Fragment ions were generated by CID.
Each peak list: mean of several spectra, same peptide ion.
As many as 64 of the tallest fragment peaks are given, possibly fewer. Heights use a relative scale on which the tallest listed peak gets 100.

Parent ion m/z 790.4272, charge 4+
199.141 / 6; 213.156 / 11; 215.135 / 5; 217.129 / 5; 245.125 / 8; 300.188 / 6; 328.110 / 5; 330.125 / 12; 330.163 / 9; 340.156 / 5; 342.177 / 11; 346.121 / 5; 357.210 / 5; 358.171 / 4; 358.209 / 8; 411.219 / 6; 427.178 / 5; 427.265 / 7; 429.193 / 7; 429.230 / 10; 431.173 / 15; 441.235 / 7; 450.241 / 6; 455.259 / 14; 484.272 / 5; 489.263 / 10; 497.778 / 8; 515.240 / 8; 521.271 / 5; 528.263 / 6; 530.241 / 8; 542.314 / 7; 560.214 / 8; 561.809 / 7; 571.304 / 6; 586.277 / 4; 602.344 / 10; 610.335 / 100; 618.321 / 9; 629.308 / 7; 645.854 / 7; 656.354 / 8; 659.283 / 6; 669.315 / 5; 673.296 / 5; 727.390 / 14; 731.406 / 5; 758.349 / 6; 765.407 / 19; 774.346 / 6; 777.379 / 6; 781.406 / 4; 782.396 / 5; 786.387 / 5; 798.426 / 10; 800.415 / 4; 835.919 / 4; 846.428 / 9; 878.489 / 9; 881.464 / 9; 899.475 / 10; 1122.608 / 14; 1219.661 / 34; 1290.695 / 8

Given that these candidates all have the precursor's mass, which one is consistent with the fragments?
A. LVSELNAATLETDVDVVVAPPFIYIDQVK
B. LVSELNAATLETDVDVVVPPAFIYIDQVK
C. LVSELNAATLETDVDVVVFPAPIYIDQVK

A; LVSELNAATLETDVDVVVAPPFIYIDQVK. A count of matched b and y ions gives 18 for A, 14 for B and 14 for C.

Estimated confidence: almost certain
Ions assigned:
  489.263 y4+
  602.344 y5+ +I
  765.407 y6+ +Y
  878.489 y7+ +I
  1122.608 y9+ +PF
  561.809 y9++
  1219.661 y10+ +P
  610.335 y10++
  1290.695 y11+ +A
  645.854 y11++
  213.156 b2+ +LV
  300.188 b3+ +S
  429.230 b4+ +E
  542.314 b5+ +L
  656.354 b6+ +N
  727.390 b7+ +A
  798.426 b8+ +A
  899.475 b9+ +T
  357.210 y3-NH3+
  411.219 b4-H2O+
  781.406 b8-NH3+
  881.464 b9-H2O+
  199.141 int. VV
  215.135 int. TL
  217.129 int. PF-CO
  245.125 int. PF
  328.110 int. ETD-H2O
  330.125 int. DVD
  330.163 int. SEL
  342.177 int. PPF
  346.121 int. ETD
  358.171 int. NAAT
  358.209 int. PFI
  429.193 int. DVDV
  431.173 int. TDVD
  455.259 int. PPFI
  521.271 int. PFIY
  618.321 int. PPFIY
  731.406 int. PPFIYI